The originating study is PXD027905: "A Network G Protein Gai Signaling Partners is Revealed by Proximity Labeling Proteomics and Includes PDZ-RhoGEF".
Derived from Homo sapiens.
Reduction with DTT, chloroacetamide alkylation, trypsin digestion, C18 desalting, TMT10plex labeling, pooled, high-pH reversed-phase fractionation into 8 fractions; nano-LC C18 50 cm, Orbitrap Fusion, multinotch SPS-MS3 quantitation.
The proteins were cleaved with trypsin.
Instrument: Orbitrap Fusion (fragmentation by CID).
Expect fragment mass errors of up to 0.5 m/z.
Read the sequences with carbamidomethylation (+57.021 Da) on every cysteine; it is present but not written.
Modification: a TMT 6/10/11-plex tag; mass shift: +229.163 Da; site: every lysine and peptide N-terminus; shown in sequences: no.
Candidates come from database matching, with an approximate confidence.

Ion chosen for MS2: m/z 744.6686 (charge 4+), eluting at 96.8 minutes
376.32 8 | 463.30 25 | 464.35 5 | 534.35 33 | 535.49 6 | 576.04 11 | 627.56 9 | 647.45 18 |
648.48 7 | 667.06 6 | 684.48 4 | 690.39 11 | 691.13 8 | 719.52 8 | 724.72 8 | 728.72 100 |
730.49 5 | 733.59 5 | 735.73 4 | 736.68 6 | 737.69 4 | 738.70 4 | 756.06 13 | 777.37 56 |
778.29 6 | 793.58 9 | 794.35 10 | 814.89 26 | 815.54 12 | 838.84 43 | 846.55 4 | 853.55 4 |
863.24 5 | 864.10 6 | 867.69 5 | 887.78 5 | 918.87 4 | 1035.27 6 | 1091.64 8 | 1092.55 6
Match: RNPNVNLTDKDGNTALM(ox)IASK
Assignment confidence: almost certain, 99%
Modifications: oxidation on M17 | Elemental formula: C118[13C]12H222N33[15N]3O40S | Theoretical neutral mass: 2974.6478 Da | Precursor error: -0.9 ppm | Matched intensity: 57% | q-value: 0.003 | Source protein: Kinase D-interacting substrate of 220 kDa (KIDINS220, Q9ULH0) | Taxon: Homo sapiens | Observed mass: 2974.645 Da
Labelled peaks: 376.32 y1, 463.30 y2, 534.35 y3, 647.45 y4, 794.35 y5, 756.06 y17³⁺, 627.56 b9²⁺, 576.04 b11³⁺, 1035.27 b15²⁺, 690.39 b15³⁺, 1091.64 b16²⁺, 777.37 b17³⁺, 814.89 b18³⁺, 838.84 b19³⁺, 464.35 y2 iso1, 535.49 y3 iso1, 648.48 y4 iso1